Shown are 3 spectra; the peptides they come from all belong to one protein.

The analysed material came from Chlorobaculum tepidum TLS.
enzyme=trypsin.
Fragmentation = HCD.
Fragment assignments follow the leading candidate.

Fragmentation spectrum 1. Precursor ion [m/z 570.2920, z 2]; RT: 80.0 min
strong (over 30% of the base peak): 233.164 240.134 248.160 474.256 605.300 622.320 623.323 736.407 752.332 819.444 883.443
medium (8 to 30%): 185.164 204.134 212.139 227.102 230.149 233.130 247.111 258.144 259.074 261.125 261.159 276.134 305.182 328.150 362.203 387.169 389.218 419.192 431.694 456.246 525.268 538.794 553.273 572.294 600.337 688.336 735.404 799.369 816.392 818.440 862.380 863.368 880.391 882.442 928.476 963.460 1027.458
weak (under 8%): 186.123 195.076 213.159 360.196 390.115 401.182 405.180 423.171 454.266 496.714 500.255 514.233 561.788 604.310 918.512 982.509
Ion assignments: {"204.134": "y2 +GK", "305.182": "y3 +T", "362.203": "y4 +G", "525.268": "y5 +Y", "622.320": "y6 +P", "735.404": "y7 +L", "882.442": "y8 +M(ox)", "258.144": "b3 +GTV", "405.180": "b4 +M(ox)", "186.123": "y2-H2O", "604.310": "y6-H2O", "818.440": "y8-CH4SO", "240.134": "b3-H2O", "387.169": "b4-H2O", "454.266": "b5-CH4SO", "500.255": "b5-H2O", "230.149": "a3", "360.196": "internal-VM(ox)L", "419.192": "internal-PYGT"}
Assignment: GTVM(ox)LPYGTGK, probability 99%

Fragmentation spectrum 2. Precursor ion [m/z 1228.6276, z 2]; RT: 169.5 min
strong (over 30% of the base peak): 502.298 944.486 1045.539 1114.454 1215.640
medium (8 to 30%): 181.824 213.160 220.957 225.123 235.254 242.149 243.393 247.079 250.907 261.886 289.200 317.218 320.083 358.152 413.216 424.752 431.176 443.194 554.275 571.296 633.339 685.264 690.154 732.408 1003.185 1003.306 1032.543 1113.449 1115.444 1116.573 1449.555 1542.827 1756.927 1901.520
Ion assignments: {"317.218": "y3 +LGK", "502.298": "y5 +GQ", "633.339": "y6 +M", "732.408": "y7 +V", "944.486": "y9 +PD", "1045.539": "y10 +T", "1116.573": "y11 +A", "1215.640": "y12 +V", "1542.827": "y15 +DVI", "1756.927": "y17 +DV", "242.149": "b2 +IQ", "413.216": "b4 +NG", "225.123": "b2-NH3", "213.160": "internal-VI", "358.152": "internal-NGW", "431.176": "internal-TDVD", "443.194": "internal-PDVM"}
Assignment: IQNGWTDVDVIVATPDVMGQLGK, probability 99%

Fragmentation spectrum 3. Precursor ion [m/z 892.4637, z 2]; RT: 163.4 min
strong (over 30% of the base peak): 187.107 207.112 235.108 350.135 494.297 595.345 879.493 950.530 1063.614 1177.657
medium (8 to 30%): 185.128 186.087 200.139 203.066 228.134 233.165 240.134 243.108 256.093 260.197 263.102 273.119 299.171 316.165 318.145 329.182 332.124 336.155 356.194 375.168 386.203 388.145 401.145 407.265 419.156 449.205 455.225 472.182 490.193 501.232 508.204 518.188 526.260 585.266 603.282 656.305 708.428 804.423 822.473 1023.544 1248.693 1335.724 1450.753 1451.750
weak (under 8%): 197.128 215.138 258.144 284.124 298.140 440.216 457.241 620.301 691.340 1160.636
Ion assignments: {"260.197": "y2 +IK", "407.265": "y3 +F", "494.297": "y4 +S", "595.345": "y5 +T", "708.428": "y6 +I", "822.473": "y7 +N", "879.493": "y8 +G", "950.530": "y9 +A", "1063.614": "y10 +L", "1177.657": "y11 +N", "1248.693": "y12 +A", "1335.724": "y13 +S", "1450.753": "y14 +D", "187.107": "b2 +VS", "449.205": "b4 +FD", "1160.636": "y11-NH3", "316.165": "b3-H2O", "185.128": "internal-LA", "186.087": "internal-AN", "197.128": "internal-IT-H2O", "200.139": "internal-NL-CO", "203.066": "internal-DS", "207.112": "internal-SF-CO", "215.138": "internal-IT", "228.134": "internal-NL", "235.108": "internal-SF", "243.108": "internal-AGN", "263.102": "internal-FD", "273.119": "internal-SAN", "299.171": "internal-ANL", "318.145": "internal-TSF-H2O", "329.182": "internal-NIT", "332.124": "internal-SFD-H2O", "336.155": "internal-TSF", "350.135": "internal-SFD", "356.194": "internal-NLAG", "386.203": "internal-SANL", "388.145": "internal-DSAN", "1451.750": "y14 isotope"}
Assignment: VSFDSANLAGNITSFIK, probability 99%

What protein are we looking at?
Large ribosomal subunit protein uL1 (rplA, Q8KG18).

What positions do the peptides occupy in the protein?
GTVMLPYGTGK (61-71), IQNGWTDVDVIVATPDVMGQLGK (104-126), VSFDSANLAGNITSFIK (178-194).

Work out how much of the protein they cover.
The covered part amounts to 51 of 231 residues (22%).